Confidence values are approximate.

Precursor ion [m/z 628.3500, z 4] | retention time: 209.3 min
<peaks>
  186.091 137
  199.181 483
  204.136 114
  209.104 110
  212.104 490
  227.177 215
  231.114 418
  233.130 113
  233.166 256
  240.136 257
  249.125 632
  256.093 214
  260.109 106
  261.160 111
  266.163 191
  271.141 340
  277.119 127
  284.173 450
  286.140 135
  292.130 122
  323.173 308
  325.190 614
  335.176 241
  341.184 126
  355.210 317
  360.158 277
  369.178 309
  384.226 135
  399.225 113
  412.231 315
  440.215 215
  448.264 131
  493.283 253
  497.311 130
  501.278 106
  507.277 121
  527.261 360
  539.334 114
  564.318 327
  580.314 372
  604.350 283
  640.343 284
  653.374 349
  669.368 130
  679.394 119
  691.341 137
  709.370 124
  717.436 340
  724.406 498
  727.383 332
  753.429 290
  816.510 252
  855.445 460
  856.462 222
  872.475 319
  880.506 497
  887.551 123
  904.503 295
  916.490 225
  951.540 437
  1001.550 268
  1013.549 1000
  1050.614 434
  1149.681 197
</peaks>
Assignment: EFTPPVQAAYQKVVAGVANALAHK with an M+1 precursor (highly likely)
Modified residues: none | Formula: C115H181N31O32 | Share of listed intensity explained: 33% | Cleavages seen: 10 of 23 | Protein: Hemoglobin subunit beta (HBB, P68871) | Observed mass: 2509.371 Da (M+1 peak)
Marked peaks: 249.125 a2, 266.163 y2-H2O, 271.141 int QAA, 277.119 b2, 284.173 y2, 325.190 int PVQ, 355.210 y3, 360.158 b3-H2O, 539.334 y5, 564.318 int PPVQAA, 653.374 y6, 724.406 y7, 880.506 y9, 951.540 y10, 1050.614 y11, 1149.681 y12

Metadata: Organism(s): Homo sapiens. For digestion, trypsin was used. Fragmentation by HCD.